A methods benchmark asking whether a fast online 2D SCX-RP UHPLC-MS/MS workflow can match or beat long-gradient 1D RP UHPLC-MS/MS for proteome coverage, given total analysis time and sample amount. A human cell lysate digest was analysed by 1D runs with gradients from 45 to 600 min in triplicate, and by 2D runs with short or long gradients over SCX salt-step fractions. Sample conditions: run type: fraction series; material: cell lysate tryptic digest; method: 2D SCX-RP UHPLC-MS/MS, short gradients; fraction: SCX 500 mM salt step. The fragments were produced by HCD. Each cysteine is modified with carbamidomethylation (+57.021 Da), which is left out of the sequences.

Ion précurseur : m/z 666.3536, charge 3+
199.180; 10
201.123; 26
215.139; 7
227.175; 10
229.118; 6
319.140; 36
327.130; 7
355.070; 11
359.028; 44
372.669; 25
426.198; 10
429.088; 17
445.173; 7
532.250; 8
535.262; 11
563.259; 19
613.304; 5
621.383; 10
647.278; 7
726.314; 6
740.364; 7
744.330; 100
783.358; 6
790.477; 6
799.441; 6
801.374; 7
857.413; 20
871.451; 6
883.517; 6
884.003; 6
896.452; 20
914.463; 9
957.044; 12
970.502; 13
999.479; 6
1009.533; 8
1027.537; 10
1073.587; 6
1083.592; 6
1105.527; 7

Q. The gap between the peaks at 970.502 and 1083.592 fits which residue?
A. The interval measures 113.090 and matches leucine or isoleucine (L/I), residue mass 113.084.

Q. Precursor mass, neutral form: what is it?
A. Neutral mass = 3 × (m/z − 1.00728) = 1996.039 Da.

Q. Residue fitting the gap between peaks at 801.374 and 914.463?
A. The interval measures 113.089 and matches leucine or isoleucine (L/I), residue mass 113.084.

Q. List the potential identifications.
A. GVVWEETIILLPDNVHY (confidence 99%)

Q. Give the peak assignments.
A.
mz,ion
319.140,y2
532.250,y4
647.278,y5
744.330,y6
372.669,y6^2
857.413,y7
970.502,y8
1083.592,y9
871.451,y14^2
801.374,b7
914.463,b8
1027.537,b9
726.314,y6-H2O
783.358,b7-H2O
896.452,b8-H2O
1009.533,b9-H2O
199.180,internal II-CO
215.139,internal TI
227.175,internal II
327.130,internal PDN
426.198,internal PDNV
445.173,internal WEE
563.259,internal PDNVH

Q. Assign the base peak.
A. The ion observed at m/z 744.330 is y6. It represents the last 6 residues (PDNVHY), charge 1+.

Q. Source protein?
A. Exosome RNA helicase MTR4 (MTREX, P42285), residues 263 to 279.

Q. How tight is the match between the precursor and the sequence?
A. Theoretical m/z = 666.3508, thus error = +4.2 ppm.

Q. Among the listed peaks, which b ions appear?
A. b7, b8 and b9.